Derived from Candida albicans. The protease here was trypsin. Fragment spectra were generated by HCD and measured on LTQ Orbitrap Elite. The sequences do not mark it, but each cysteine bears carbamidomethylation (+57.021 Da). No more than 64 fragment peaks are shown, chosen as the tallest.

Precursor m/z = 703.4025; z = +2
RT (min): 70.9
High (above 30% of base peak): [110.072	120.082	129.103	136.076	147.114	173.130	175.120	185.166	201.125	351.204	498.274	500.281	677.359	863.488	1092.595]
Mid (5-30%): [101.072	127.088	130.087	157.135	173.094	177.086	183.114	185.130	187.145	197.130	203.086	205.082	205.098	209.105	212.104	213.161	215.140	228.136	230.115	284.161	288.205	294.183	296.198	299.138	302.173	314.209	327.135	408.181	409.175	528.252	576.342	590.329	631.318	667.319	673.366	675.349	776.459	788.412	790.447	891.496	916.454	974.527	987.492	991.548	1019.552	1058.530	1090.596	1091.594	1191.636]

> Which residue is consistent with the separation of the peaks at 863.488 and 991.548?
Observed difference: 128.060. Matching residue: glutamine (Q). Residue mass: 128.059.

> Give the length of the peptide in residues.
13 amino acid residues.

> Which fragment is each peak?
y1-H2O: 129.103
y1: 147.114
b2: 201.125
y8: 863.488
y10: 1092.595
a2: 173.130
b3-H2O: 296.198
y1-NH3: 130.087
Q immonium: 101.072
y9: 991.548
y7: 776.459
b3: 314.209
y5: 576.342
b2-H2O: 183.114
y9-NH3: 974.527
int(SIT-H2O): 284.161
int(SIT): 302.173

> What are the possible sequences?
* ISITQSSINTTIK (confident, 99%)

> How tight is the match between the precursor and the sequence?
Since the calculated m/z is 703.3985, the error works out to +5.7 ppm.

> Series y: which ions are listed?
y1, y5, y7, y8, y9 and y10.

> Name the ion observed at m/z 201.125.
Peak m/z 201.125 -> b2: the first 2 residues (IS), charge 1+.